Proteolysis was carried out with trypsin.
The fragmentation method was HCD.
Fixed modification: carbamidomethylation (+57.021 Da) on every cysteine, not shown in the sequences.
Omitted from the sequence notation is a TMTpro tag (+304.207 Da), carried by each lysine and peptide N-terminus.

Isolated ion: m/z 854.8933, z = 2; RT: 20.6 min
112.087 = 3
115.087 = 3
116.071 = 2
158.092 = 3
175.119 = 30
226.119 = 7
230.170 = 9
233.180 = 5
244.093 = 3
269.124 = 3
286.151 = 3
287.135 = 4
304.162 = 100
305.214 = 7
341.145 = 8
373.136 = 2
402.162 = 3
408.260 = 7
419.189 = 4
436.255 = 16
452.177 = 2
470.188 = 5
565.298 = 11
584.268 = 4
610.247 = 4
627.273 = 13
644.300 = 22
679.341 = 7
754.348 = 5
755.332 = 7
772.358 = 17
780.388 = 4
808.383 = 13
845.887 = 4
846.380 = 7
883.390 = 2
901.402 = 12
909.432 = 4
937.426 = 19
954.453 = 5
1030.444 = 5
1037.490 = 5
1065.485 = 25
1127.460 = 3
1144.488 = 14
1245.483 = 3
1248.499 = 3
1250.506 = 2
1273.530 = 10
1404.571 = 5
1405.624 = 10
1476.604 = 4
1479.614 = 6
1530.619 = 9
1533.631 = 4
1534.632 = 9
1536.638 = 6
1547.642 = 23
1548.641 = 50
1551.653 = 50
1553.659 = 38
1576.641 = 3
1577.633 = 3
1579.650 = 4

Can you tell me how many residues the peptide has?
A total of 11 residues.

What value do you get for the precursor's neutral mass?
It comes to 1707.772 Da, via (m/z − 1.00728) × 2.

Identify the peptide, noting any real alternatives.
{"MENEEQPQDER": "almost certain, 99%"}

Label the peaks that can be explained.
112.09 -> immonium R-NH3, 158.09 -> y1-NH3, 175.12 -> y1, 226.12 -> int QP, 244.09 -> int EN, 286.15 -> y2-H2O, 287.14 -> y2-NH3, 304.16 -> y2, 305.21 -> cleaved tag, 341.15 -> int PQD, 373.14 -> int ENE, 402.16 -> y3-NH3, 408.26 -> a1, 419.19 -> y3, 436.26 -> b1, 470.19 -> int PQDE, 565.30 -> b2, 627.27 -> y5-NH3, 644.30 -> y5, 679.34 -> b3, 754.35 -> y6-H2O, 755.33 -> y6-NH3, 772.36 -> y6, 780.39 -> a4, 808.38 -> b4, 845.89 -> precursor-H2O 2+, 846.38 -> precursor-NH3 2+, 883.39 -> y7-H2O, 901.40 -> y7, 909.43 -> a5, 937.43 -> b5, 1030.44 -> y8, 1037.49 -> a6, 1065.49 -> b6, 1127.46 -> y9-NH3, 1144.49 -> y9, 1273.53 -> y10, 1405.62 -> b9

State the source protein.
Transcription elongation factor A protein-like 4 (TCEAL4, Q96EI5, Homo sapiens), residues 18 to 28.

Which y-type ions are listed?
y1, y2, y3, y5, y6, y7, y8, y9 and y10.